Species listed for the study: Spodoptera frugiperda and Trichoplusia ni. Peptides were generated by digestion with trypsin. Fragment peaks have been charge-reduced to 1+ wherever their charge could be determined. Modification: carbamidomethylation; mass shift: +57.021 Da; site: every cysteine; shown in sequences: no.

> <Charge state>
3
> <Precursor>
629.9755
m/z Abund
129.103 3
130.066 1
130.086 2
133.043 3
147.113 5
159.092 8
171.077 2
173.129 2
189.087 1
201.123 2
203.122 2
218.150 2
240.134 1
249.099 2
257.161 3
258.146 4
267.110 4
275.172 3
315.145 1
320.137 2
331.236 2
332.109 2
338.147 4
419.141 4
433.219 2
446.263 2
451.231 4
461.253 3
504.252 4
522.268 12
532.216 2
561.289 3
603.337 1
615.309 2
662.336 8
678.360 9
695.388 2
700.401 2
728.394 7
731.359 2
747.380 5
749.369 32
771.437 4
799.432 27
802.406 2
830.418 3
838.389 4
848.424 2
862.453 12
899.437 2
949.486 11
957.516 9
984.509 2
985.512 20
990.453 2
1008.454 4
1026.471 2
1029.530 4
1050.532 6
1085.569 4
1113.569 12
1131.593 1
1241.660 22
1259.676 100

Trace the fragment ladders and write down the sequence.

Precursor (3+) at m/z 629.9755: neutral mass 1886.905 Da.

y ladder (C-terminus first), start = water + proton (19.018):
y1 147.113: +128.095 = K
y2 218.150: +71.037 = A
y3 331.236: +113.086 = L/I
y4 446.263: +115.027 = D
y5 561.289: +115.026 = D
y6 662.336: +101.047 = T
y7 749.369: +87.033 = S
y8 862.453: +113.084 = L/I
y9 949.486: +87.033 = S
y10 1050.532: +101.046 = T
Between the last y ion and the whole peptide (MH+): 837.38 = a gap (residues unknown)

Beginning at a proton (1.007), read the b ions from the N-terminus:
b2 267.110: +266.103 = maybe E + H; order not shown
b3 338.147: +71.037 = A
b4 451.231: +113.084 = L/I
b5 522.268: +71.037 = A
b(n) 678.360: +156.092 = maybe R, or G + V; order not shown
b(n) 838.389: +160.029 = C(+57.02)
b(n) 1026.471: +188.082 = maybe S + T; order not shown

Reading, N- to C-terminus: {266.103}ALA{156.092}CTSLSTDDLAK (unresolved stretches are given as masses). L = Leu or Ile.

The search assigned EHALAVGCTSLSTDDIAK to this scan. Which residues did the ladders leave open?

266.103 Da is EH, whose residues add up to 266.102.
156.092 Da is VG, whose residues add up to 156.090.
Its calculated mass is 1886.904 Da, and the precursor gives 1886.905.

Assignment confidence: very strong
Peak identities:
749.369: y7
862.453: y8
522.268: b5
949.486: y9
678.360: b7
662.336: y6
1050.532: y10
147.113: y1
838.389: b8
1008.454: b10-18
338.147: b3
451.231: b4
267.110: b2
419.141: int(STDD)
129.103: y1-18
561.289: y5
133.043: Imm-C(cam)
218.150: y2
1026.471: b10
130.086: y1-17
446.263: y4
433.219: b4-18
731.359: y7-18
802.406: y16-18^2
331.236: y3
249.099: b2-18
201.123: y2-17
332.109: int(TDD)
320.137: b3-18